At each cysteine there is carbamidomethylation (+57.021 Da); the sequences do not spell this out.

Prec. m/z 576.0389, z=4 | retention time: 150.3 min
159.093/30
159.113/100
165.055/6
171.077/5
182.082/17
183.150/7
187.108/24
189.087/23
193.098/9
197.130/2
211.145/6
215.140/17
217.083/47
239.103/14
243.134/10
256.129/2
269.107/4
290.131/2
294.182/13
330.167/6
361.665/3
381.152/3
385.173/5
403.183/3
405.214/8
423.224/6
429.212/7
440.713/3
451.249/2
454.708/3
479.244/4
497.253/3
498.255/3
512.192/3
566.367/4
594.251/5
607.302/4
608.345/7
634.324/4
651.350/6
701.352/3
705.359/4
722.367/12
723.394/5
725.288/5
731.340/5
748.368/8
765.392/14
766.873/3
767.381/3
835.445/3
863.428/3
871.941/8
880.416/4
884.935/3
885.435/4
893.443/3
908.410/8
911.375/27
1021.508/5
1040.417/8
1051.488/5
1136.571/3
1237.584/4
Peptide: SVSELPIMHQDWLNGK[Carbamyl]EFK 40%; other 60%
Fragment matches: 159.093 [immonium W]; 159.113 [a2]; 183.150 [LP-CO internal]; 187.108 [b2]; 189.087 [SE-CO internal]; 211.145 [LP internal]; 215.140 [EL-CO internal]; 217.083 [SE internal]; 243.134 [EL internal]; 256.129 [b3-H2O]; 269.107 [MH internal]; 294.182 [y2]; 330.167 [SEL internal]; 381.152 [HQD internal]; 385.173 [b4-H2O]; 403.183 [b4]; 405.214 [y3-H2O]; 423.224 [y3]; 479.244 [PIMH internal]; 498.255 [b5-H2O]; 512.192 [MHQD internal]; 607.302 [PIMHQ internal]; 634.324 [y5-NH3]; 651.350 [y5]; 748.368 [y6-NH3]; 765.392 [y6]; 884.935 [y14-NH3 2+]; 885.435 [y14-NH3 2+ M+1]; 893.443 [y14 2+]; 1237.584 [b11]

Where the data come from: Enzyme used for proteolysis: trypsin. Mass spectrometer: Q Exactive HF. Fragmentation method: HCD.